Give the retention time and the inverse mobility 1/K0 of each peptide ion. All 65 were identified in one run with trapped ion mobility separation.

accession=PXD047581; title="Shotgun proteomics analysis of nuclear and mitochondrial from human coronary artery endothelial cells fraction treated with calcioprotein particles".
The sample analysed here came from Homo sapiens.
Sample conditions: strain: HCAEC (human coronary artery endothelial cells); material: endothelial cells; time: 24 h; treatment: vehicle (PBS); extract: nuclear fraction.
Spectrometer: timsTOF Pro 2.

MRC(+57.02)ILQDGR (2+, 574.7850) RT 11.7 min; 1/K0 = 0.912
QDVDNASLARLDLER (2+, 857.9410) RT 26.9 min; 1/K0 = 1.083
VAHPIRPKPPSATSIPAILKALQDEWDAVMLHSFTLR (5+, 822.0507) RT 52.8 min; 1/K0 = 1.069
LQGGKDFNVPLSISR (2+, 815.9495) RT 29.2 min; 1/K0 = 1.063
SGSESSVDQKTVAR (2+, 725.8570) RT 7.9 min; 1/K0 = 1.007
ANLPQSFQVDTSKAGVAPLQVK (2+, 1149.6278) RT 35.0 min; 1/K0 = 1.268
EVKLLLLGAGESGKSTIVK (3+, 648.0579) RT 31.9 min; 1/K0 = 0.980
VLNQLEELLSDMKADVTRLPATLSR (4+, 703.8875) RT 52.1 min; 1/K0 = 0.937
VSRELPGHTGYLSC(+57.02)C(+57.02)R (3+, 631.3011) RT 13.3 min; 1/K0 = 0.858
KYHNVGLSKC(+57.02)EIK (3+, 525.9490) RT 8.5 min; 1/K0 = 0.867
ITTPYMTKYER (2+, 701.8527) RT 16.8 min; 1/K0 = 0.997
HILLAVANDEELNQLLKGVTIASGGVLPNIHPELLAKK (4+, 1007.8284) RT 51.4 min; 1/K0 = 1.238
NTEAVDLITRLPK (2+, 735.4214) RT 32.5 min; 1/K0 = 1.059
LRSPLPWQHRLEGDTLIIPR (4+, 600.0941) RT 35.1 min; 1/K0 = 0.878
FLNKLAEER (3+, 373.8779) RT 14.1 min; 1/K0 = 0.746
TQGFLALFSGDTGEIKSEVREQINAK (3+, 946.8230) RT 43.4 min; 1/K0 = 1.147
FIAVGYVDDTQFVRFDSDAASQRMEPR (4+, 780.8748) RT 41.7 min; 1/K0 = 0.988
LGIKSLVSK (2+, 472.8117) RT 18.5 min; 1/K0 = 0.831
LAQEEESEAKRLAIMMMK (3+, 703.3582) RT 34.6 min; 1/K0 = 0.918
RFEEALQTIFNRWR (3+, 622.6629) RT 41.8 min; 1/K0 = 0.891
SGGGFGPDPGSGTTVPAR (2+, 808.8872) RT 19.3 min; 1/K0 = 1.008
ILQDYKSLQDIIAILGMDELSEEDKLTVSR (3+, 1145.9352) RT 52.5 min; 1/K0 = 1.297
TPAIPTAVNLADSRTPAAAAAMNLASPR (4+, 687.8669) RT 41.8 min; 1/K0 = 1.001
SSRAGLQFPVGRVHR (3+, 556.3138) RT 14.1 min; 1/K0 = 0.848
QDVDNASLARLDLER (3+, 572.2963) RT 26.9 min; 1/K0 = 0.882
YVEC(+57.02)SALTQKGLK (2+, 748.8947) RT 15.3 min; 1/K0 = 1.041
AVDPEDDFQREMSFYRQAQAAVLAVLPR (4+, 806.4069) RT 52.1 min; 1/K0 = 0.959
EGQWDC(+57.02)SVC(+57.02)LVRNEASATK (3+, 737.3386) RT 26.7 min; 1/K0 = 0.954
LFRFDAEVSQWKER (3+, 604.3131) RT 30.7 min; 1/K0 = 0.902
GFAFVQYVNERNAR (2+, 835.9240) RT 28.8 min; 1/K0 = 1.124
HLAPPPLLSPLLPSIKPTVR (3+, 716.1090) RT 44.8 min; 1/K0 = 1.064
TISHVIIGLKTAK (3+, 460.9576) RT 17.2 min; 1/K0 = 0.786
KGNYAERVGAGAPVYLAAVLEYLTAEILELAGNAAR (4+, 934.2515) RT 54.7 min; 1/K0 = 0.974
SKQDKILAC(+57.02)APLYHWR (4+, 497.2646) RT 24.3 min; 1/K0 = 0.796
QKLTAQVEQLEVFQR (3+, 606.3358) RT 31.5 min; 1/K0 = 0.827
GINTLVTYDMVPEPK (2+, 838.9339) RT 39.9 min; 1/K0 = 1.139
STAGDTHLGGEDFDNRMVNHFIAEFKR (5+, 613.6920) RT 38.1 min; 1/K0 = 0.834
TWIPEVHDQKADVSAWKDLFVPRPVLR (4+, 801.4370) RT 43.9 min; 1/K0 = 1.026
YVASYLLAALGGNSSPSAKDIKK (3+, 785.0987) RT 37.5 min; 1/K0 = 1.034
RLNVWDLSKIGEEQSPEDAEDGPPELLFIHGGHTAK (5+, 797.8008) RT 43.7 min; 1/K0 = 1.002
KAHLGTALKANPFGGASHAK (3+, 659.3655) RT 11.9 min; 1/K0 = 0.936
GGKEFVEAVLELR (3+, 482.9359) RT 40.2 min; 1/K0 = 0.798
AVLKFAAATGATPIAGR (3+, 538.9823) RT 27.2 min; 1/K0 = 0.934
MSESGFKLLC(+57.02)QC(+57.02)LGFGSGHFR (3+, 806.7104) RT 40.4 min; 1/K0 = 1.044
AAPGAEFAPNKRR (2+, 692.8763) RT 8.6 min; 1/K0 = 0.985
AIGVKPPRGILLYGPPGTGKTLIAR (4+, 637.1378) RT 34.2 min; 1/K0 = 0.971
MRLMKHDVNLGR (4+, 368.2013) RT 12.8 min; 1/K0 = 0.734
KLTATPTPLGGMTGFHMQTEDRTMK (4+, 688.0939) RT 28.3 min; 1/K0 = 0.963
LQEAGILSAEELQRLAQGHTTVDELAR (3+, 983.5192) RT 42.9 min; 1/K0 = 1.125
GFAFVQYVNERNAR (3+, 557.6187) RT 28.8 min; 1/K0 = 0.839
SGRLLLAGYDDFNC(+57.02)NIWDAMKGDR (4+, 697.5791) RT 45.1 min; 1/K0 = 0.929
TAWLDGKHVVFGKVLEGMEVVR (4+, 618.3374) RT 42.1 min; 1/K0 = 0.940
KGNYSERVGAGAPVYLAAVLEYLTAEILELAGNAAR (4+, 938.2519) RT 54.7 min; 1/K0 = 1.022
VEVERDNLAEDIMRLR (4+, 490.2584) RT 35.1 min; 1/K0 = 0.794
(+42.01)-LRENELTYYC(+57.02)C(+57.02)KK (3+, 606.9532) RT 21.2 min; 1/K0 = 0.877
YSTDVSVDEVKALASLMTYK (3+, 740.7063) RT 49.1 min; 1/K0 = 0.983
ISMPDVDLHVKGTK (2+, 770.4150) RT 24.9 min; 1/K0 = 1.046
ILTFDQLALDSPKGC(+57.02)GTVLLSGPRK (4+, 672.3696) RT 42.0 min; 1/K0 = 0.963
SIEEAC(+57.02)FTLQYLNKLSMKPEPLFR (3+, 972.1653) RT 48.1 min; 1/K0 = 1.159
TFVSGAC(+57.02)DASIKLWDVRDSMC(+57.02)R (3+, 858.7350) RT 37.8 min; 1/K0 = 1.046
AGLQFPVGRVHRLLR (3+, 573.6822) RT 25.6 min; 1/K0 = 0.835
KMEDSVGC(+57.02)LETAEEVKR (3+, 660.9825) RT 17.9 min; 1/K0 = 0.928
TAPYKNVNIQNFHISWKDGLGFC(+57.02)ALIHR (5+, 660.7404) RT 43.3 min; 1/K0 = 0.918
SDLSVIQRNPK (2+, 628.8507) RT 12.7 min; 1/K0 = 0.949
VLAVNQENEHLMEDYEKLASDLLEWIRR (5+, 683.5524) RT 53.0 min; 1/K0 = 0.895